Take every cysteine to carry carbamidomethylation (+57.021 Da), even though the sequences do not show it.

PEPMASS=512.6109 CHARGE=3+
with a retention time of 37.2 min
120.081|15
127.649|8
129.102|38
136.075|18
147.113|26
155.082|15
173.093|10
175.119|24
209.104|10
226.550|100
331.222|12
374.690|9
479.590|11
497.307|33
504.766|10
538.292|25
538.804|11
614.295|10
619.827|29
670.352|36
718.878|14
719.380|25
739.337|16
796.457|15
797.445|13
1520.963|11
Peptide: VPTYSTVTQLDRR
Assignment confidence: 99%
Chemical formula: C66H110N20O22 | Monoisotopic mass: 1534.8104 Da | Error: +0.3 ppm | Bonds covered: 6 of 12 | Precursor neutral mass: 1534.811 Da | Residues the ladder does not order: S5-D11
Labelled peaks: [(670.352, "y11(2+)"), (619.827, "y10(2+)"), (538.292, "y9(2+)"), (175.119, "y1"), (136.075, "imm(Y)"), (718.878, "y12(2+)"), (331.222, "y2"), (479.590, "y12(3+)")]

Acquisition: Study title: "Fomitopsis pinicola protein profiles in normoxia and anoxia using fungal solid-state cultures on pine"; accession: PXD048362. The analysed material came from Fomitopsis pinicola. Proteolytic enzyme: trypsin. The instrument used was Orbitrap Exploris 480.